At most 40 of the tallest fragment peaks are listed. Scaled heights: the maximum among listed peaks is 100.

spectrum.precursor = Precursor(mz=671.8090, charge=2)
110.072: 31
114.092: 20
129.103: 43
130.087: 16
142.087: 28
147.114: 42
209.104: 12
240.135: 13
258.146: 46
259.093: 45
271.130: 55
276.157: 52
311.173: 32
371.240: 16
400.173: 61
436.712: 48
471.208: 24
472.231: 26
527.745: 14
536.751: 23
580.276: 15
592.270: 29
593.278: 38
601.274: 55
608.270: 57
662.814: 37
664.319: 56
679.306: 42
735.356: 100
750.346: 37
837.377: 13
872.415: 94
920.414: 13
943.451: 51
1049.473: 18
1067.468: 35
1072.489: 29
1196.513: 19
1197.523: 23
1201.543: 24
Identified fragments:
  735.356 y(7)
  872.415 y(8)
  400.173 b(3)
  608.270 b(5)
  664.319 y(6)
  271.130 b(2)
  601.274 y(11)^2
  276.157 y(2)
  943.451 y(9)
  436.712 y(8)^2
  258.146 y(2)-H2O
  259.093 EE internal
  129.103 y(1)-H2O
  147.114 y(1)
  679.306 b(6)
  593.278 y(5)
  662.814 prec-H2O^2
  750.346 b(7)
  1067.468 b(10)
  110.072 H immonium
  592.270 y(11)-H2O^2
  1072.489 y(10)
  142.087 b(1)
  472.231 y(9)^2
  1201.543 y(11)
  471.208 b(4)
  1197.523 b(11) iso1
  536.751 y(10)^2
  114.092 a(1)
  1196.513 b(11)
  130.087 y(1)-NH3
  580.276 a(5)
  527.745 y(10)-H2O^2
  920.414 b(9)-H2O
  837.377 b(8)
  209.104 AH internal
Putative peptide: [+42.0106]-VEEAHAASTEEK, probability 0.99
Modified residues: acetylation on the N-terminus
Elemental formula: C55H87N15O24
Monoisotopic mass: 1341.6048 Da
Precursor error: -1.0 ppm
Intensity explained: 95%
Backbone bonds with an ion: 10 of 11
Protein's organism: Homo sapiens
Measured neutral mass: 1341.603 Da
Order not fixed by the main ion series: T9-E10

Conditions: This sample is of Homo sapiens origin. Fragmentation | HCD.